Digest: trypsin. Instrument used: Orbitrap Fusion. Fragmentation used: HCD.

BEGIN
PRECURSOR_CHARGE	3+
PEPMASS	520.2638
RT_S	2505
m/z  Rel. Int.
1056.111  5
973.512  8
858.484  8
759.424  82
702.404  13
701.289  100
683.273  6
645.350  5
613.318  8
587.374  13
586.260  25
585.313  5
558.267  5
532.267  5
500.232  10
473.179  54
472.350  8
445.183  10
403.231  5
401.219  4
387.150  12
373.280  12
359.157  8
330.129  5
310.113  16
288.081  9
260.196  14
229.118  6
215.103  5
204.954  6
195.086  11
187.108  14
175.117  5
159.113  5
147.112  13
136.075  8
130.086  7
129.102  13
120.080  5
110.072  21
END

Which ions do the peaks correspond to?
y1 +K (147.112), y2 +L (260.196), y3 +L (373.280), y4 +V (472.350), y5 +D (587.374), y6 +D (702.404), y7 +G (759.424), y8 +V (858.484), y9 +D (973.512), b2 +HG (195.086), b3 +D (310.113), b4 +Y (473.179), b5 +L (586.260), b6 +D (701.289), y1-H2O (129.102), y1-NH3 (130.086), b6-H2O (683.273), a4 (445.183), a5 (558.267), internal DV-CO (187.108), internal DV (215.103), internal LD (229.118), internal GDD (288.081), internal DDV (330.129), internal DVGD (387.150), imm(H) (110.072), imm(Y) (136.075)

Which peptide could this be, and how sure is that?
HGDYLDVGDDVLLK
Confidence in the match: confident, 99%
Other contenders: -

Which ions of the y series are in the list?
y1, y2, y3, y4, y5, y6, y7, y8 and y9.

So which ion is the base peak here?
m/z 701.289 is identified as b6, representing the first 6 residues (HGDYLD), charge 1+.